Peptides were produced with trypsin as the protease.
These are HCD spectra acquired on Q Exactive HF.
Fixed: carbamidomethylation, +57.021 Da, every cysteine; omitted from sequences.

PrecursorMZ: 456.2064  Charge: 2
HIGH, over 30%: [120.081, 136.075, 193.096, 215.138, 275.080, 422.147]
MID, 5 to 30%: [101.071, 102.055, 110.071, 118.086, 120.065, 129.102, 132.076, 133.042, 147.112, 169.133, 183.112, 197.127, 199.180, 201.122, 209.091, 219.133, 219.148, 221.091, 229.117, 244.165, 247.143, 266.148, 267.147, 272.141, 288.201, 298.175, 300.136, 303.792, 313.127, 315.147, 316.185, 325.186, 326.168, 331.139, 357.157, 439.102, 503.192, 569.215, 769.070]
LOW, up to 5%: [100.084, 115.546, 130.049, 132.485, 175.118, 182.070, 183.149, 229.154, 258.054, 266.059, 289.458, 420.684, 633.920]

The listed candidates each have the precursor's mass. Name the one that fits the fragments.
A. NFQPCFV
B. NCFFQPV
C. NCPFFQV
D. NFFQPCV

B

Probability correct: 95%
Interpreted peaks: 101.071 = immonium Q | 118.086 = y1 | 120.081 = immonium F | 133.042 = immonium C(cam) | 197.127 = y2-H2O | 215.138 = y2 | 258.054 = b2-NH3 | 275.080 = b2 | 325.186 = y3-H2O | 326.168 = y3-NH3 | 422.147 = b3 | 569.215 = b4